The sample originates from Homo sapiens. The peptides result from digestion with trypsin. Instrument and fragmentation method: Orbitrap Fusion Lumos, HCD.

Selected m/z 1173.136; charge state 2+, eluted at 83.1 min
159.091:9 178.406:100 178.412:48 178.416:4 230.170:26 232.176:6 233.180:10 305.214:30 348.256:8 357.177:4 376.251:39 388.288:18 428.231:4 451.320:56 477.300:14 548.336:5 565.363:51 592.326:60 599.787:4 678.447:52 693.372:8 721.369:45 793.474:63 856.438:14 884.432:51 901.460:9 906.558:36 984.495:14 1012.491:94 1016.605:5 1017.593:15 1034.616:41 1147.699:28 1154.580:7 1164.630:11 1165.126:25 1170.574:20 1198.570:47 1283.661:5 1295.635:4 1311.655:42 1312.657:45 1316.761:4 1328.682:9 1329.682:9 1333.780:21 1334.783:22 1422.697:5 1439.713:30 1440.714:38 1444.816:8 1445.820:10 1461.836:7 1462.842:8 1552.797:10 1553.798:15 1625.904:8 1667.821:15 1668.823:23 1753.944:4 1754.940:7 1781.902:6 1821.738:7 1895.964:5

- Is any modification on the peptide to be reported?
  Yes, modified as follows: a TMTpro tag on the N-terminus and a TMTpro tag on K14.

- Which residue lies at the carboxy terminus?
  Lysine (K).

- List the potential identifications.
  * [TMTpro]-ATDEYQWLQIDLNK[TMTpro] [99%]

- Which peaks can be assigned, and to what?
  451.320 y1
565.363 y2
678.447 y3
793.474 y4
906.558 y5
1034.616 y6
1147.699 y7
1333.780 y8
1461.836 y9
1753.944 y11
376.251 b1
477.300 b2
592.326 b3
721.369 b4
884.432 b5
1012.491 b6
1198.570 b7
1311.655 b8
1439.713 b9
1552.797 b10
1667.821 b11
548.336 y2-NH3
1016.605 y6-H2O
1017.593 y6-NH3
1316.761 y8-NH3
1444.816 y9-NH3
1422.697 b9-NH3
348.256 a1
693.372 a4
856.438 a5
984.495 a6
1170.574 a7
1283.661 a8
1164.630 prec-NH3++
357.177 int(QID)
428.231 int(QWL)
159.091 imm W
305.214 tag ion
1165.126 prec-NH3++ isotope
1312.657 b8 isotope
1334.783 y8 isotope
1440.714 b9 isotope
1445.820 y9-NH3 isotope
1462.842 y9 isotope
1553.798 b10 isotope
1668.823 b11 isotope
1754.940 y11 isotope